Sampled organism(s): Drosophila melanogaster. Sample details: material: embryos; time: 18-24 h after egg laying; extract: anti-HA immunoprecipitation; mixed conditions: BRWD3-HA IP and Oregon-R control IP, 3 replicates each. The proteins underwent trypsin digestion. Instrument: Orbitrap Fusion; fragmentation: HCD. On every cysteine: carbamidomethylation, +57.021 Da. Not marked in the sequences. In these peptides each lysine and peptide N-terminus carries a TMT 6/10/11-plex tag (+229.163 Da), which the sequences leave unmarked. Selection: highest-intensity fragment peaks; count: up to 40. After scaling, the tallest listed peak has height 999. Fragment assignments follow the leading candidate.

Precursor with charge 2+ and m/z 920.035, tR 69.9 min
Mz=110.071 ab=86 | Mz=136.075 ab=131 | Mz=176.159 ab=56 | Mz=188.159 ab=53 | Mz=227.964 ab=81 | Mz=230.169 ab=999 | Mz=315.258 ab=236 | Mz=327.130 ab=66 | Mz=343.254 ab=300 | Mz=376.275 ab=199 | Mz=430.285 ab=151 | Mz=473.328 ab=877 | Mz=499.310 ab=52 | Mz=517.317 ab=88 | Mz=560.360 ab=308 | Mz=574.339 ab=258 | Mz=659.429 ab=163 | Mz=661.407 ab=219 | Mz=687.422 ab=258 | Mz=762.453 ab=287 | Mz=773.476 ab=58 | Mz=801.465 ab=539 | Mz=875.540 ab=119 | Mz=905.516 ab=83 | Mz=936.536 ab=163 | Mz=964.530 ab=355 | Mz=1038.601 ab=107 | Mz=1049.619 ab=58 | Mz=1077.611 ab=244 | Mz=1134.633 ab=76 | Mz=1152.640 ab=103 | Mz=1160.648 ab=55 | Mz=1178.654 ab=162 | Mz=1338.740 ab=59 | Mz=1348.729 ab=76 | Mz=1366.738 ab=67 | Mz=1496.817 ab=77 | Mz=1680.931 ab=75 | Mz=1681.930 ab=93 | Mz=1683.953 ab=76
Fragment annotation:
136.075: Y immonium
230.169: intact tag
315.258: a1
343.254: b1
376.275: y1
430.285: b2
473.328: y2
499.310: b3-H2O
517.317: b3
560.360: y3
574.339: b4
659.429: a5
661.407: y4
687.422: b5
762.453: y5
773.476: a6
801.465: b6
875.540: y6
936.536: a7
964.530: b7
1038.601: y7
1049.619: a8
1077.611: b8
1134.633: y8-H2O
1152.640: y8
1160.648: b9-H2O
1178.654: b9
1338.740: a11
1348.729: b11-H2O
1366.738: b11
1496.817: y12
First choice: ISSGLNYLTTSPK [99%]
Matched intensity: 91%; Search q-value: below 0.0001